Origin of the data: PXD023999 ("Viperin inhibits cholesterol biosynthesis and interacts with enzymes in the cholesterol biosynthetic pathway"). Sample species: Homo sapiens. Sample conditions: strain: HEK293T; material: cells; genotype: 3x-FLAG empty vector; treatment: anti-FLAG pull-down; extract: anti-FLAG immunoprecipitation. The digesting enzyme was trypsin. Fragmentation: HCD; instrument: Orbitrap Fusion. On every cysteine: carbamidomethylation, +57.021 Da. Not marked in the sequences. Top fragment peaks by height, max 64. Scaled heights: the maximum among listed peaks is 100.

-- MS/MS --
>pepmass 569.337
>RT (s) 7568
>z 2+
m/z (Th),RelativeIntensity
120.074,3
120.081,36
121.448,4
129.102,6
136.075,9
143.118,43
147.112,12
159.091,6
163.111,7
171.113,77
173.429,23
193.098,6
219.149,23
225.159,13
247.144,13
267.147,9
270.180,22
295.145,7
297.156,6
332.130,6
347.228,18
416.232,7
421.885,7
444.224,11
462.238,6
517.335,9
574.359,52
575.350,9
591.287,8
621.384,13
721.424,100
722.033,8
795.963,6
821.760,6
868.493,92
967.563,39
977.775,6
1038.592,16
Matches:
1. VAVFFGGLSIK [near certain]
Calculated monoisotopic mass: 1136.6594 Da | Bonds covered: 8 of 10 | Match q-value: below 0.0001 | Protein match: Spliceosome RNA helicase DDX39B (DDX39B, Q13838)
Assignments: {"immonium F": 120.081, "y1-H2O": 129.102, "a2": 143.118, "y1": 147.112, "b2": 171.113, "int(VF-CO)": 219.149, "int(VF)": 247.144, "int(FF-CO)": 267.147, "b3": 270.180, "int(FF)": 295.145, "y3": 347.228, "y5": 517.335, "y6": 574.359, "y7": 721.424, "y8": 868.493, "y9": 967.563, "y10": 1038.592}